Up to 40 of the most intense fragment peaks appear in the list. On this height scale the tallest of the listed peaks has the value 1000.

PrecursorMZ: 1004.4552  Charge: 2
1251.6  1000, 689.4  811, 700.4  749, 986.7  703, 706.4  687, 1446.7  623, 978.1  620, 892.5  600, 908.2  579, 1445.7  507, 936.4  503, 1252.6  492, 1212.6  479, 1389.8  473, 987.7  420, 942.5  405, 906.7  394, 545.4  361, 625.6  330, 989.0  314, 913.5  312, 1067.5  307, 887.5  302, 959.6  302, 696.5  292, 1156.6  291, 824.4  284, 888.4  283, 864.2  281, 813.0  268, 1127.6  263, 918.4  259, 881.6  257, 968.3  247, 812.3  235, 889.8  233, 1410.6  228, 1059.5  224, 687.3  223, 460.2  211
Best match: HSGSGHGHGQGQGQAGHQQR
Probability: 0.99
Other possibilities: none in contention
PTMs: none
Theoretical neutral mass: 2006.8916 Da
Precursor error: +2.1 ppm
Intensity explained: 36%
Cleavages seen: 10 of 19
Protein match: Filaggrin-2 (Flg2, Q2VIS4)
Taxon: Mus musculus
Observed mass: 2006.896 Da
Order not fixed by the main ion series: S4-H6, G7-H8, G9-Q10, G11-Q12, G16-R20
Fragment assignments: 545.4 = b6-H2O+ | 625.6 = y5+ | 696.5 = y6+ | 824.4 = y7+ | 864.2 = y17++ | 881.6 = y8+ | 892.5 = y18++ | 936.4 = y19++ | 942.5 = b10+ | 1127.6 = b12+ | 1156.6 = a13+ | 1251.6 = y12+ | 1252.6 = y12+ isotope | 1445.7 = y14+

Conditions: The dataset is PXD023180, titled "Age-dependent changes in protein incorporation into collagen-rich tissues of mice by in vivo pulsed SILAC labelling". The sample comes from Mus musculus. The peptides result from digestion with trypsin. Dissociation method: CID. Low-resolution MS/MS; allow 0.5 m/z on fragment masses.